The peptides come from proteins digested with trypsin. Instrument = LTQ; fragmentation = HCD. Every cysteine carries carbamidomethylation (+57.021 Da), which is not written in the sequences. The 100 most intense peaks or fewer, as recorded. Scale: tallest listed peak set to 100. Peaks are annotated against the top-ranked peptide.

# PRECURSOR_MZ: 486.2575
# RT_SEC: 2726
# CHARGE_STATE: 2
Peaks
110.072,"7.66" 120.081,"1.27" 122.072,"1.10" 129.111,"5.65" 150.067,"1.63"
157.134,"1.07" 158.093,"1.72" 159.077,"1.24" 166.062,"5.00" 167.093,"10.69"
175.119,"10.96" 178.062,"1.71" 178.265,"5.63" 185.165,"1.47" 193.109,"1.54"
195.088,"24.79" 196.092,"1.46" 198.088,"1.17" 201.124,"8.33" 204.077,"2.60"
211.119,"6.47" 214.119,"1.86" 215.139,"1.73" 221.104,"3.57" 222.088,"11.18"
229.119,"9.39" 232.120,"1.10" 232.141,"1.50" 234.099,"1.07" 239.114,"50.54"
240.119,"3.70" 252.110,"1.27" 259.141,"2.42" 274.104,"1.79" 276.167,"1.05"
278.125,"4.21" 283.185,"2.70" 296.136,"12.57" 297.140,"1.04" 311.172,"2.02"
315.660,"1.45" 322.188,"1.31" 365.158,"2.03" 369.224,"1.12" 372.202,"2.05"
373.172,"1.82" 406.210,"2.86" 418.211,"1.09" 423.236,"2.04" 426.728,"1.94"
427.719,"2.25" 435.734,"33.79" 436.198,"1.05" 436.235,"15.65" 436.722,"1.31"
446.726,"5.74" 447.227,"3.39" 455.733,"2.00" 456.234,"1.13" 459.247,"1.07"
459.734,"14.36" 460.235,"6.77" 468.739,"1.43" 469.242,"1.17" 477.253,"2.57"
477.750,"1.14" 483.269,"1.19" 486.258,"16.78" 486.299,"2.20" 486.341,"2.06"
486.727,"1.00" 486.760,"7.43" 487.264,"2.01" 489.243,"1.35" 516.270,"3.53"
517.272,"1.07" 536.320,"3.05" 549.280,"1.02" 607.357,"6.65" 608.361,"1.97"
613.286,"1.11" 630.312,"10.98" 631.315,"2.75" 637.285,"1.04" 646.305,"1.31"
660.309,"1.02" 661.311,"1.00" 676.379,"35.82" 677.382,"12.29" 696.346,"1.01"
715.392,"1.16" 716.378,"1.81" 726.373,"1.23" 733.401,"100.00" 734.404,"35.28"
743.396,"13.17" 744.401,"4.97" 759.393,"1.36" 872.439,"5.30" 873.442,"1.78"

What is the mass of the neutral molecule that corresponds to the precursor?
970.500 Da, obtained as 2 × (m/z − 1.00728).

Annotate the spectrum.
175.119 is y1+ | 322.188 is y2+ | 459.247 is y3+ | 516.270 is y4+ | 630.312 is y5+ | 315.660 is y5++ | 743.396 is y6+ | 372.202 is y6++ | 872.439 is y7+ | 436.722 is y7++ | 229.119 is b2+ | 158.093 is y1-NH3+ | 613.286 is y5-NH3+ | 726.373 is y6-NH3+ | 427.719 is y7-H2O++ | 201.124 is a2+ | 477.253 is precursor-H2O++ | 486.258 is precursor++ | 110.072 is immonium H | 120.081 is immonium F | 517.272 is y4+ M+1 | 631.315 is y5+ M+1 | 744.401 is y6+ M+1 | 873.442 is y7+ M+1

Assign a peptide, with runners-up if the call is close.
VEINGHFR (prob. 99%)

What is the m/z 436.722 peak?
You are looking at y7++ at m/z 436.722, which corresponds to the last 7 residues (EINGHFR), charge 2+.

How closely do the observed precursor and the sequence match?
Calculated m/z 486.2565 implies an error of +2.0 ppm.